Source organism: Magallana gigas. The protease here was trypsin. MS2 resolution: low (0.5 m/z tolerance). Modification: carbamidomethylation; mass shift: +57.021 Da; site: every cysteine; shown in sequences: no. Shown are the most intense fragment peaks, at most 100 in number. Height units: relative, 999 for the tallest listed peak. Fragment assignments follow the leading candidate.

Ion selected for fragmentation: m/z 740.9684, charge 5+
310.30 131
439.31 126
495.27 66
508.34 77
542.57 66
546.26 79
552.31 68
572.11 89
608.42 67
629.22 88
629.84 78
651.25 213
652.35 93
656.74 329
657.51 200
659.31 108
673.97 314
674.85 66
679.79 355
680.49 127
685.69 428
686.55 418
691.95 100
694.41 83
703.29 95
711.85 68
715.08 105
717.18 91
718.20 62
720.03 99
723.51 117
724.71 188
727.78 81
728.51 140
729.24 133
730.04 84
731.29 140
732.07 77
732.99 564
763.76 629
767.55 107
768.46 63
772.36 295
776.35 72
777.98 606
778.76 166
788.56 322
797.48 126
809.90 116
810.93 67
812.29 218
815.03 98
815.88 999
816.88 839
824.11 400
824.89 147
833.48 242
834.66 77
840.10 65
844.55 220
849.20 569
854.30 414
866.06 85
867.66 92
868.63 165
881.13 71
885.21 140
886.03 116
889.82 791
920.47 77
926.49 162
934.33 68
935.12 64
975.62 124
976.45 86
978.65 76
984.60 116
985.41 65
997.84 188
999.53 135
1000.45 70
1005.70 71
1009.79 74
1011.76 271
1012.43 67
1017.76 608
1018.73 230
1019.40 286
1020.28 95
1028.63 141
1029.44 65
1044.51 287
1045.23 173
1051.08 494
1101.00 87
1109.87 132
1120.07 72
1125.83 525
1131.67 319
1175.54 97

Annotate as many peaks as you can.
310.30: y2; 439.31: y3; 552.31: y4; 651.25: y5; 732.99: b13^2+; 776.35: b14^2+; 656.74: b18^3+; 777.98: b21^3+; 1017.76: b28^3+; 703.29: b6-18; 685.69: b19^3+ or y12^2+; 867.66: y15^2+ or b16-18^2+; 975.62: y17^2+ or b18-18^2+; 984.60: b18^2+ or b27^3+; 1175.54: b10-18 or y21^2+; 652.35: y5 iso1

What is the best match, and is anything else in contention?
VVFHTHKDDNSAISLSDTSYILDPSHAVVLEYQ, almost certain, 99%

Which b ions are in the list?
b13, b14, b18, b21 and b28.